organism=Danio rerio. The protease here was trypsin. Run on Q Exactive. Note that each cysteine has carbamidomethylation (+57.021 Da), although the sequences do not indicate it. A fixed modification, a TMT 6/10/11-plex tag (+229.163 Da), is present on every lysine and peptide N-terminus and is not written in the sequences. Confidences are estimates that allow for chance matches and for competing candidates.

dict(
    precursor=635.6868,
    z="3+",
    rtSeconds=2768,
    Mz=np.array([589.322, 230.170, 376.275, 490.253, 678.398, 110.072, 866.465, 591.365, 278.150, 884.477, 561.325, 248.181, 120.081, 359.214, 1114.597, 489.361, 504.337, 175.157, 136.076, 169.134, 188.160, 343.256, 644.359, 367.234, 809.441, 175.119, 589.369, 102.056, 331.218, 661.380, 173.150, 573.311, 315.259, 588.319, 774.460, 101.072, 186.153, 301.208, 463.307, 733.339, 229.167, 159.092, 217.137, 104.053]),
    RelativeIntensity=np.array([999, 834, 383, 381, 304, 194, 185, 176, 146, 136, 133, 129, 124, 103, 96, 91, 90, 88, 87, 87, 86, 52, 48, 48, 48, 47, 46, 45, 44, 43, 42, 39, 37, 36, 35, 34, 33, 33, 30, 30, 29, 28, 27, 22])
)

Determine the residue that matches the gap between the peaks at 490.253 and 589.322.
Difference 99.069, in line with valine (V) (residue mass 99.068).

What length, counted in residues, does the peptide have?
13 residues in total.

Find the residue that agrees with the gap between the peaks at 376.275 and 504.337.
A residue mass of 128.059, that of glutamine (Q), matches the observed gap of 128.062.

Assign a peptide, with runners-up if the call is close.
- EMVPPTVIMSSQK [99%]

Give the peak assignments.
101.07 → immonium Q
102.06 → immonium E
104.05 → immonium M
230.17 → cleaved tag
331.22 → a1
359.21 → b1
376.28 → y1
490.25 → b2
504.34 → y2
561.33 → a3
589.32 → b3
591.37 → y3
661.38 → y4-NH3
678.40 → y4
809.44 → y5
866.47 → b6-H2O
884.48 → b6

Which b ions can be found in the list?
b1, b2, b3 and b6.